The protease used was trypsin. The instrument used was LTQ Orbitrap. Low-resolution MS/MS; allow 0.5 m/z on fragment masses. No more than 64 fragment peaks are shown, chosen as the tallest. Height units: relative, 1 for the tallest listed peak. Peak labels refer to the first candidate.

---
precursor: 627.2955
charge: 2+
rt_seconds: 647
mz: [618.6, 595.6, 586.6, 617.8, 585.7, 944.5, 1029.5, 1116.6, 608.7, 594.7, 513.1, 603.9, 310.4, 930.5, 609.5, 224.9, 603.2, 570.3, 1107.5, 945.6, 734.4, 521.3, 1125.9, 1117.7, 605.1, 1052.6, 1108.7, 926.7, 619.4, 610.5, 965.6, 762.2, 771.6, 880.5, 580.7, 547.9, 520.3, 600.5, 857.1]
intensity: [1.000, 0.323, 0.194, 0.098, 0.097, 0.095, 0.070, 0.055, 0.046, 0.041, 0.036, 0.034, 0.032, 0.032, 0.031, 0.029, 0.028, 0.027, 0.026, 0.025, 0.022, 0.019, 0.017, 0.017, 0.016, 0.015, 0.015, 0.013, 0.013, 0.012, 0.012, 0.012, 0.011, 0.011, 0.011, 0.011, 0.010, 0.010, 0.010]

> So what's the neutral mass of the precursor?
Taking the proton mass 1.00728 off the m/z and then multiplying by 2 gives 1252.576 Da.

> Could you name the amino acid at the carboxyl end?
K (lysine).

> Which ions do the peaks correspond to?
- 310.4: y2
- 618.6: precursor-18^2
- 930.5: y8
- 944.5: b9
- 945.6: b9 isotope
- 1029.5: y9
- 1107.5: b10
- 1116.6: y10
- 1117.7: y10 isotope

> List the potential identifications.
1. HSVEM(+15.99)SSAVYK (almost certain, 99%)

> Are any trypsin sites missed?
Missed sites: 0.

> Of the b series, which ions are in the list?
b9 and b10.